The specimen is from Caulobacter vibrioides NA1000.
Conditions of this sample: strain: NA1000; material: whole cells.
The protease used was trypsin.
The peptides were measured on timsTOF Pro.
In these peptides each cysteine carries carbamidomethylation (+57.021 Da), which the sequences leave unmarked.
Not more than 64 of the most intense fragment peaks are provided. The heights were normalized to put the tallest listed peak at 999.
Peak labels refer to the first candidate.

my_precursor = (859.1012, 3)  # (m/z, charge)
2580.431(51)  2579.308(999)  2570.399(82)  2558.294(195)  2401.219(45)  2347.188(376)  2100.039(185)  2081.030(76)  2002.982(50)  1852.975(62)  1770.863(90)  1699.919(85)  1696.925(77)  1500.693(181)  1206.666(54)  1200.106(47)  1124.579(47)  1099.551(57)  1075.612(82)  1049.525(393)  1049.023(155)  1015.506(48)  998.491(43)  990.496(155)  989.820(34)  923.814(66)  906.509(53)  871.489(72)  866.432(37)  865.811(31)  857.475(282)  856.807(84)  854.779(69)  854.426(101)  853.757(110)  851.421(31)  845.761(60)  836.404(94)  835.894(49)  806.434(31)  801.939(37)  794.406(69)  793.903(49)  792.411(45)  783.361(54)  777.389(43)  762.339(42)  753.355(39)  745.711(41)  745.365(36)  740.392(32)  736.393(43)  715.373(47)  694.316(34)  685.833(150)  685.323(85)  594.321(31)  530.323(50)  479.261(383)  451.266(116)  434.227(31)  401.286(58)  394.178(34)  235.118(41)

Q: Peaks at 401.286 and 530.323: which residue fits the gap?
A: The spacing of 129.037 matches glutamate (E), whose residue mass is 129.043.

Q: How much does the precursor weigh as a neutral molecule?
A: By the relation M = (m/z − 1.00728) × 3, M is 2574.282 Da.

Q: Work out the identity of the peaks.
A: y_3 401.286 | a_4 451.266 | b_4 479.261 | y_4 530.323 | b_12(2+) 685.323 | y_12(2+) 736.393 | y_6 806.434 | b_15(2+) 835.894 | b_9 990.496 | y_18(2+) 1049.023 | y_9 1075.612 | y_10 1206.666 | b_13 1500.693 | y_20 2347.188 | b_21 2401.219

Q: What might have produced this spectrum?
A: IDLHPEAVDNHQMGLVFEELIR (prob. 99%)

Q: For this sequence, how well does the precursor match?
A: Using the theoretical m/z of 859.1040, one obtains an error of -3.2 ppm.

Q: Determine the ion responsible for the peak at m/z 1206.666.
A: The peak at m/z 1206.666 is assigned to y_10, which represents the last 10 residues (MGLVFEELIR), charge 1+.

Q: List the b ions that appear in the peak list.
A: b4, b9, b12, b13, b15 and b21.